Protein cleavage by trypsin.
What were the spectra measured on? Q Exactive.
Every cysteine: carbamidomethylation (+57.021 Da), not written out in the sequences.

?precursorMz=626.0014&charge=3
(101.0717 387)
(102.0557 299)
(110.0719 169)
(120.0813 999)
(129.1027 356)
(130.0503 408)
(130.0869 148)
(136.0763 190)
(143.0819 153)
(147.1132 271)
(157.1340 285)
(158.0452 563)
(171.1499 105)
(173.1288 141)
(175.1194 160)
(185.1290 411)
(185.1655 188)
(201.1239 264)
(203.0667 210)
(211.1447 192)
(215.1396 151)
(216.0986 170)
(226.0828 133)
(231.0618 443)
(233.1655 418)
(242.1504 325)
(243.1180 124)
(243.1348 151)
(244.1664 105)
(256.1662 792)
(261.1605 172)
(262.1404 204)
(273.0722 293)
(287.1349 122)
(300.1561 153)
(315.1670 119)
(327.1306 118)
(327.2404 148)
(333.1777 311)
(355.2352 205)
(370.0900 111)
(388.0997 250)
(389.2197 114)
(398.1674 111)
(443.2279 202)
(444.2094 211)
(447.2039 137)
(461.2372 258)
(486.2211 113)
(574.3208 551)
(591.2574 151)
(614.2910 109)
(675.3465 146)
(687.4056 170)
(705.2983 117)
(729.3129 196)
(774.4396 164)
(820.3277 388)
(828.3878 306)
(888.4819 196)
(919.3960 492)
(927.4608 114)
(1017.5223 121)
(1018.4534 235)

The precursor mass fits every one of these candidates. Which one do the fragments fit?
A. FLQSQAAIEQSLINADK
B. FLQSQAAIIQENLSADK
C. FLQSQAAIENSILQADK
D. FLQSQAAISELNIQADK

C = FLQSQAAIENSILQADK. Matched b and y ion counts: 8 for A, 7 for B, 12 for C and 9 for D.

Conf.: very strong, 99%
Peaks accounted for:
101.0717 immonium Q
102.0557 immonium E
120.0813 immonium F
129.1027 y1-H2O
130.0869 y1-NH3
147.1132 y1
233.1655 a2
256.1662 int(AAI)
261.1605 b2
262.1404 y2
287.1349 int(SQA)
315.1670 y3-H2O
333.1777 y3
355.2352 int(ILQ)
389.2197 b3
443.2279 y4-H2O
444.2094 y4-NH3
461.2372 y4
574.3208 y5
675.3465 b6
687.4056 y6
774.4396 y7
888.4819 y8
1017.5223 y9